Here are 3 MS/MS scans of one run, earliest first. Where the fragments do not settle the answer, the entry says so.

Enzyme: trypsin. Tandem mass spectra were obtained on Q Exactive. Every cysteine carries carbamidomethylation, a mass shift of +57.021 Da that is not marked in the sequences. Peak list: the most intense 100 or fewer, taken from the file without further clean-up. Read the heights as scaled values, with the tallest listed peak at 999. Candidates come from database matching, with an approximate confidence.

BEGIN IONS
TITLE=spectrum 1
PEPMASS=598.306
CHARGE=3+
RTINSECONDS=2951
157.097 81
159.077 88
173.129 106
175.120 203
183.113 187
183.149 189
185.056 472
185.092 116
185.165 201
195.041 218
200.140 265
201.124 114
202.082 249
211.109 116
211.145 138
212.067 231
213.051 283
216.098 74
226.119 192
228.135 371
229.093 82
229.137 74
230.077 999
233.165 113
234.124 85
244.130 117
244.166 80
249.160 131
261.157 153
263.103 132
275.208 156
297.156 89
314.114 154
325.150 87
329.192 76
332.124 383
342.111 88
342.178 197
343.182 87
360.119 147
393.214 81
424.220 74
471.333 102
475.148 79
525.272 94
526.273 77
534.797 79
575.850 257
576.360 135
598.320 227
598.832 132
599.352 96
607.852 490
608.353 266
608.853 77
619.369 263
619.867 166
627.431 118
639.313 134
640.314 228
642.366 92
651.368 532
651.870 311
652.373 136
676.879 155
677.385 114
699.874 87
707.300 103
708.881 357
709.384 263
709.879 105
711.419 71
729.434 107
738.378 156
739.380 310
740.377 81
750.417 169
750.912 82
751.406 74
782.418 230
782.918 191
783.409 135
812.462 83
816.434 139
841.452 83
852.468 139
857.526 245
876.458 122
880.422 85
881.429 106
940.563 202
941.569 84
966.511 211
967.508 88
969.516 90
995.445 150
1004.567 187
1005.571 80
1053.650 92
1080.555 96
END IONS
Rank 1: DNFDSPLMTERAVKK[Acetyl]
Confidence: less likely
Competing matches: none close
Neutral mass: 1791.896 Da
Marked peaks:
y4++: 244.166
y8+: 1004.567
y10++: 607.852
y11++: 651.368
y12++: 708.881
y13++: 782.418
b2+: 230.077
y11-H2O++: 642.366
y12-H2O++: 699.874
b2-H2O+: 212.067
b2-NH3+: 213.051
b3-NH3+: 360.119
b4-NH3+: 475.148
a2+: 202.082
y10++ isotope: 608.353
y10++ 2nd isotope: 608.853
y11++ isotope: 651.870
y11++ 2nd isotope: 652.373
y12++ isotope: 709.384
y13++ isotope: 782.918
y8+ isotope: 1005.571

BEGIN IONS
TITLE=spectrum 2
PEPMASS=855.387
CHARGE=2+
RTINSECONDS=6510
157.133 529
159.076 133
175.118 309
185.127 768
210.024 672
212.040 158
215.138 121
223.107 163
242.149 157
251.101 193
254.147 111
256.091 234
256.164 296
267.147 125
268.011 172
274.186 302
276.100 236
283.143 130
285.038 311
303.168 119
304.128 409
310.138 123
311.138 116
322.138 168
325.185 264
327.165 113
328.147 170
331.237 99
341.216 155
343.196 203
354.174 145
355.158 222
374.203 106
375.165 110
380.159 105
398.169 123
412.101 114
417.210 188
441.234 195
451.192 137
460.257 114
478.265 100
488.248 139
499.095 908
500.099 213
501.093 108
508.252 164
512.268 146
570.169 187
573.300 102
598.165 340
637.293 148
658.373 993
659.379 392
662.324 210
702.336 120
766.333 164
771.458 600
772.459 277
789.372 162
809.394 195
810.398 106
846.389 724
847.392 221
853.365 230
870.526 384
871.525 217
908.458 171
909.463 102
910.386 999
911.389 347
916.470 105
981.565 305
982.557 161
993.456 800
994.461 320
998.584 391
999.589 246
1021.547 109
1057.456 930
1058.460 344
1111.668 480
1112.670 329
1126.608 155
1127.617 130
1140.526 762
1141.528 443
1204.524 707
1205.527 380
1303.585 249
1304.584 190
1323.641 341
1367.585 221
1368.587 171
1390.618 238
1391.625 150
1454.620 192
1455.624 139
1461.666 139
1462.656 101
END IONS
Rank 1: ALASYFFGSEEAM[Dioxidation]VR
Confidence: highly likely
Competing matches: none close
Mods: dioxidation on M13
Chemical formula: C76H112N18O25S
Neutral mass: 1708.759 Da
Marked peaks:
y1+: 175.118
y2+: 274.186
y4+: 508.252
y5+: 637.293
y6+: 766.333
y7+: 853.365
y8+: 910.386
y9+: 1057.456
y10+: 1204.524
y11+: 1367.585
y12+: 1454.620
b2+: 185.127
b3+: 256.164
b4+: 343.196
b4-H2O+: 325.185
b5-H2O+: 488.248
a2+: 157.133
prec-H2O++: 846.389
internal ASY-H2O: 304.128
internal ASY: 322.138
internal SYF-H2O: 380.159
internal SYF: 398.169
y8+ isotope: 911.389
y9+ isotope: 1058.460
y10+ isotope: 1205.527
y11+ isotope: 1368.587
y12+ isotope: 1455.624

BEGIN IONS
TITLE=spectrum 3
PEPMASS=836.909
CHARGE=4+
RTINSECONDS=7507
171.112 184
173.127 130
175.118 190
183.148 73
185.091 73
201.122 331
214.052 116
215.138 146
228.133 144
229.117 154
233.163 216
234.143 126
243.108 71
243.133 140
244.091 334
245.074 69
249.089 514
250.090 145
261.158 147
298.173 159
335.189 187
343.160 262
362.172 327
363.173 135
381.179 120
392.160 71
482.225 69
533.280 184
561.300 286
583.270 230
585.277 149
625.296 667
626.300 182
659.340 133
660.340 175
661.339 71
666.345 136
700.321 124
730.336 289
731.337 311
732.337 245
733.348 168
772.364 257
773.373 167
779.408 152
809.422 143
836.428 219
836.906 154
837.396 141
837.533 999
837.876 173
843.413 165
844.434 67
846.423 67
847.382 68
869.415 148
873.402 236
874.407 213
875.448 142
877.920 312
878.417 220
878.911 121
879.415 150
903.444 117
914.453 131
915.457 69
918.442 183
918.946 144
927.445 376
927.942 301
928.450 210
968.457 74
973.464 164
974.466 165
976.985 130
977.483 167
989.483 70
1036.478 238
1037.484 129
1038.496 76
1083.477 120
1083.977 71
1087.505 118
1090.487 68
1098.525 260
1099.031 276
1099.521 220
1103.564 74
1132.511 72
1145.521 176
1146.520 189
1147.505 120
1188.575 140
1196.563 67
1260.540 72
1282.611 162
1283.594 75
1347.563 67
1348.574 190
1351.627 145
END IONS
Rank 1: TM[Oxidation]LPLSPTGIEAEGDEIFLMTSKDGSFGVER picked at isotope +1
Confidence: about even
Competing matches: none close
Neutral mass: 3343.607 Da (M+1 peak)
Marked peaks:
y1+: 175.118
b2+: 249.089
b3+: 362.172
b6+: 659.340
b9+: 914.453
y11-NH3++: 583.270
b2-CH4SO+: 185.091
b3-CH4SO+: 298.173
b2+ isotope: 250.090
b3+ isotope: 363.173
b6+ isotope: 660.340
b6+ 2nd isotope: 661.339
b9+ isotope: 915.457